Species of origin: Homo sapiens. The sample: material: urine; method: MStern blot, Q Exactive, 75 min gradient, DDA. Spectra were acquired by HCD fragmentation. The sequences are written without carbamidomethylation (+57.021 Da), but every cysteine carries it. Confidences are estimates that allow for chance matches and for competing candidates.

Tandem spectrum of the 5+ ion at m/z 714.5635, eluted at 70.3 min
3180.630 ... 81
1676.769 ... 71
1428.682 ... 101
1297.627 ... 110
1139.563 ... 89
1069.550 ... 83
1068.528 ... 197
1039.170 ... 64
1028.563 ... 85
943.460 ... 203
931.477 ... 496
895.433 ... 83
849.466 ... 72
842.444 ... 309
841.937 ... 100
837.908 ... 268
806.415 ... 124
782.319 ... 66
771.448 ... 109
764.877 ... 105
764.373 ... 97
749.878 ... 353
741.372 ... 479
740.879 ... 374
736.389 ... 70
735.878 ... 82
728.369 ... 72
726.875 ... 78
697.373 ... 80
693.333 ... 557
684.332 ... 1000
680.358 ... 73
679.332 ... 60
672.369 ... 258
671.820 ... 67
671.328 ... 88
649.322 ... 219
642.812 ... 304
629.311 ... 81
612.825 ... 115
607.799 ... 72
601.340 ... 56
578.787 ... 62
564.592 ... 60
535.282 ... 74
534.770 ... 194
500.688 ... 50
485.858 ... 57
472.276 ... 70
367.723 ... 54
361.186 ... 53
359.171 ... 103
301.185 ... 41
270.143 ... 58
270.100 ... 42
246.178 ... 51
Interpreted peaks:
m/z 301.185: a3
m/z 359.171: internal-PNF
m/z 361.186: internal-NFV
m/z 534.770: y9^2
m/z 578.787: b10^2
m/z 601.340: y5
m/z 629.311: y17^3
m/z 642.812: b12^2
m/z 649.322: y12^2
m/z 672.369: y6
m/z 684.332: b13-H2O^2
m/z 693.333: b13^2
m/z 728.369: y20^3
m/z 740.879: b14-H2O^2
m/z 741.372: b14-NH3^2
m/z 749.878: b14^2
m/z 764.373: y14^2
m/z 764.877: y14^2 M+1
m/z 771.448: y7
m/z 806.415: b15^2
m/z 837.908: y15^2
m/z 841.937: b16^2
m/z 842.444: b16^2 M+1
m/z 849.466: b8
m/z 931.477: y8
m/z 943.460: y17^2
m/z 1068.528: y9
m/z 1139.563: y10
m/z 1297.627: y12
m/z 1428.682: y13
Possible peptides:
- SLQLRGGHFCGATLIAPNFVMSAAHCVANVNVR selected as M+1: 0.90
Molecular formula: C154H247N49O43S3 | Cleavages seen: 17 of 32 | Source protein: Neutrophil elastase (ELANE, P08246) | Residues: 46-78 | Order taken from the database: S1-H8, F9-C10, G11-A12, P17-N18, S22-A23, N29-R33